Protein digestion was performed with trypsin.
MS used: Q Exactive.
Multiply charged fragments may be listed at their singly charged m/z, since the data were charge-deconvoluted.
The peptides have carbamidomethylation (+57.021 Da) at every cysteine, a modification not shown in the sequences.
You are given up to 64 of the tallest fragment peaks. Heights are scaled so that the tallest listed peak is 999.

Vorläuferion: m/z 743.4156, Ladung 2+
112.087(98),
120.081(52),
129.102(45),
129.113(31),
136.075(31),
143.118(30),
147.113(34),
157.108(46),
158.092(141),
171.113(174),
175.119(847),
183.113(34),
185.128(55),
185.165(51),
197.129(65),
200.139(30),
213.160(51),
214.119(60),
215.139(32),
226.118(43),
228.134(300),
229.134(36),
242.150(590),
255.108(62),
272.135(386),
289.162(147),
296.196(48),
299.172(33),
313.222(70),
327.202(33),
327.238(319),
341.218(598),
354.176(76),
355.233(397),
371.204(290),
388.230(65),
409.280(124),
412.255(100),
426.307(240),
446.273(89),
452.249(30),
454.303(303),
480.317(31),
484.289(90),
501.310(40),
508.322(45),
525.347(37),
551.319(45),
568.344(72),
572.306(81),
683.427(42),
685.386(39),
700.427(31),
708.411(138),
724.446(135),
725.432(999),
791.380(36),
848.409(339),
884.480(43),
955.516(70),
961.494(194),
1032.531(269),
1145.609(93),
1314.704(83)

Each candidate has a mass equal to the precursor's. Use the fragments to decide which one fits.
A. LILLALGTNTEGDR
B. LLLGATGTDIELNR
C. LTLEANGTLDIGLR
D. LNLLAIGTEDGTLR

LNLLAIGTEDGTLR (D).

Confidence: very strong
Assignments:
- y1, 175.119
- b3, 341.218
- int AIG, 242.150
- int LAIG, 355.233
- y8, 848.409
- b4, 454.303
- b2, 228.134
- y10, 1032.531
- a4, 426.307
- y9, 961.494
- y1-NH3, 158.092
- int NLLA, 412.255
- immonium R-NH3, 112.087
- y11, 1145.609
- y4, 446.273
- a3, 313.222
- y1-H2O, 157.108
- immonium R, 129.113
- a2, 200.139